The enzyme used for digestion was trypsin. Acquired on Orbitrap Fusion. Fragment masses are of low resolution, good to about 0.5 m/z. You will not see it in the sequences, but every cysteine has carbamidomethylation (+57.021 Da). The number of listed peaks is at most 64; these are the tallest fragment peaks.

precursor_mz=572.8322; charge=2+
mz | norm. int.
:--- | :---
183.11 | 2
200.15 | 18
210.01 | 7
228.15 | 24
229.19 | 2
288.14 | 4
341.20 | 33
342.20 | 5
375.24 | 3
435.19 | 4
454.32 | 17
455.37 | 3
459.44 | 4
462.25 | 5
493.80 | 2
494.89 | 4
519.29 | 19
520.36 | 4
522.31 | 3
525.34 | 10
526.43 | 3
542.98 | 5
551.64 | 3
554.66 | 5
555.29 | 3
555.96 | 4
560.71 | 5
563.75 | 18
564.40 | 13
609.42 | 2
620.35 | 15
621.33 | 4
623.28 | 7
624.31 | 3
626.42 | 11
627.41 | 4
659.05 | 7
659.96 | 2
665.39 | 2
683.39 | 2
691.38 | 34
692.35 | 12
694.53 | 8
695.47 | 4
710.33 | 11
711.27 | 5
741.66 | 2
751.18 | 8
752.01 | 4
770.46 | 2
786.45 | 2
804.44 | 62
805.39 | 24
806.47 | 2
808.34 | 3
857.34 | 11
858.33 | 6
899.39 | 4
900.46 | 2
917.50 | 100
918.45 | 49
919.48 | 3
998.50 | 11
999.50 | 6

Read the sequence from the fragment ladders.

Precursor record: m/z 572.8322 | charge 2+ | neutral mass 1143.650 Da.

y series, read from the C-terminus, starting from water plus a proton (19.018):
y(n) 375.24: +356.22 = a gap (residues unknown)
y(n) 462.25: +87.01 = S
y(n) 519.29: +57.04 = G
y(n) 620.35: +101.06 = T
y(n) 691.38: +71.03 = A
y(n) 804.44: +113.06 = L/I
y(n) 917.50: +113.06 = L/I
Last y -> MH+ (whole peptide): 227.16 = possibly A + R, or K/Q + V, or L/I + N

The b ions, taken from the N-terminus, build up from a proton (1.007):
b2 228.15: +227.14 = possibly A + R, or K/Q + V, or L/I + N
b3 341.20: +113.05 = L/I
b4 454.32: +113.12 = L/I
b5 525.34: +71.02 = A
b6 626.42: +101.08 = T
b7 683.39: +56.97 = G
b8 770.46: +87.07 = S
b10 998.50: +228.04 = possibly D + L/I, or E + V, or M + P, or N + N
End of the b ladder to MH+ - H2O: 128.15 = K/Q

Result: [227.14]LLATGS[228.04](K/Q), incomplete where a mass is shown. I and L are not distinguished.

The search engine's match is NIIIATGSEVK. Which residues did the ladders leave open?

Gap 227.14 -> NI (227.127)
Gap 228.04 -> EV (228.111)
Whole peptide: calculated 1143.650 Da, measured 1143.650.

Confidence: high
Fragment assignments: 200.15 [a2]; 228.15 [b2]; 341.20 [b3]; 375.24 [y3]; 454.32 [b4]; 455.37 [b4 isotope]; 462.25 [y4]; 519.29 [y5]; 520.36 [y5 isotope]; 525.34 [b5]; 526.43 [b5 isotope]; 563.75 [precursor-H2O²⁺]; 609.42 [b6-NH3]; 620.35 [y6]; 621.33 [y6 isotope]; 626.42 [b6]; 627.41 [b6 isotope]; 665.39 [b7-H2O]; 683.39 [b7]; 691.38 [y7]; 692.35 [y7 isotope]; 770.46 [b8]; 786.45 [y8-H2O]; 804.44 [y8]; 805.39 [y8 isotope]; 917.50 [y9]; 918.45 [y9 isotope]; 998.50 [b10]; 999.50 [b10 isotope]